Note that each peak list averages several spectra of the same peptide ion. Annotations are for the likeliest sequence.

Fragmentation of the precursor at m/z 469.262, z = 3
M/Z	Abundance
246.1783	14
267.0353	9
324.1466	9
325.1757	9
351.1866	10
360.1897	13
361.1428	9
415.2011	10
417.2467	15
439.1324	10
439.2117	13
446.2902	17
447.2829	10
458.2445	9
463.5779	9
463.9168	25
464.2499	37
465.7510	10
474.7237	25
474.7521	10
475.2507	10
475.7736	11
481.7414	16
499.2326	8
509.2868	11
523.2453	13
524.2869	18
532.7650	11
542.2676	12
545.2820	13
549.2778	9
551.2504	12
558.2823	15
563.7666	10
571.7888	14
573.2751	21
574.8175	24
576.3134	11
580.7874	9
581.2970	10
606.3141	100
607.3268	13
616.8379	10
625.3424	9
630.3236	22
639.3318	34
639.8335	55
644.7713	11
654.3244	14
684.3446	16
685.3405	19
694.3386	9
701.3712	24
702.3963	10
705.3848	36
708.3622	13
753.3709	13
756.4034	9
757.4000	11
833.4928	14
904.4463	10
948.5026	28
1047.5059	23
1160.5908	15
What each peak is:
246.1783 y2
446.2902 y4
606.3141 y5
705.3848 y6
833.4928 y7
417.2467 y7 2+
948.5026 y8
474.7521 y8 2+
524.2869 y9 2+
574.8175 y10 2+
639.3318 y11 2+
458.2445 b4
573.2751 b5
701.3712 b6
351.1866 b6 2+
1047.5059 b9
1160.5908 b10
580.7874 b10 2+
630.3236 b11 2+
465.7510 y8-H2O 2+
684.3446 b6-NH3
571.7888 b10-H2O 2+
545.2820 a5
463.5779 precursor-NH3 3+
361.1428 int(C[Carbamidomethyl]SI)
475.2507 y8 2+ M+1
581.2970 b10 2+ M+1
607.3268 y5 M+1
First choice: KETVDKVC[Carbamidomethyl]SIVK
Posterior probability: 99%
Runners-up: none in contention
Mods: carbamidomethylation on C8 | Formula: C60H108N16O20S | Theoretical neutral mass: 1404.7647 Da | Backbone bonds with an ion: 11 of 11 | Residues whose order the peaks leave open: none

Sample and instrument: Organism(s): Zea mays. Fragmentation by CID.